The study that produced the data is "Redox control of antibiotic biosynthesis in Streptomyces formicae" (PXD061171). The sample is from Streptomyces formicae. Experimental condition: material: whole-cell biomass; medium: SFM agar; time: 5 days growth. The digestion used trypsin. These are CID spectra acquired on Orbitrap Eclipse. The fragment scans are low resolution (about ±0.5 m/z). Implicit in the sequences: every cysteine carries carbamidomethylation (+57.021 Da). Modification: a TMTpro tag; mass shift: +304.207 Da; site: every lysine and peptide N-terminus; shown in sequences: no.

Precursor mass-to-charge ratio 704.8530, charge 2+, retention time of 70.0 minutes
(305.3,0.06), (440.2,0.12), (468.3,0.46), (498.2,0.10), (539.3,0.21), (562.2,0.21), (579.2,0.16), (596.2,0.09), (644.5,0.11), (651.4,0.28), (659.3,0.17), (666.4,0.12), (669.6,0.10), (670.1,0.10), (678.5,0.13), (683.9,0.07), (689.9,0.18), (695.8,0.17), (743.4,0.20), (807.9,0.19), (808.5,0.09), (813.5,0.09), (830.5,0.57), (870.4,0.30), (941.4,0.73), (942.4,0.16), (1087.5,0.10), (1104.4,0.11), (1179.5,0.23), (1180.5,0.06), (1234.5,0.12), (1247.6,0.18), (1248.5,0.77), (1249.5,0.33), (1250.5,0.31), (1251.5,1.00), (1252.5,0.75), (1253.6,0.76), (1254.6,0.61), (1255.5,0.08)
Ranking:
#1 YAGFSPCFR	confident, 99%
Elemental formula: C59[13C]7H94N14[15N]2O16S
Calculated monoisotopic mass: 1407.6930 Da
Precursor mass error: -1.1 ppm
Bond coverage: 7 of 8
Source protein: Serine--tRNA ligase (serS, A0ABY3X2E1)
Order not fixed by the main ion series: P6-C7
Peak annotations: y2-NH3 = 305.3, a1 = 440.2, b1 = 468.3, b2 = 539.3, y4-NH3 = 562.2, y4 = 579.2, b3 = 596.2, y5 = 666.4, prec-H2O++ = 695.8, b4 = 743.4, y6 = 813.5, b5 = 830.5, y7 = 870.4, y8 = 941.4, y8 iso1 = 942.4, b7 = 1087.5, b8 = 1234.5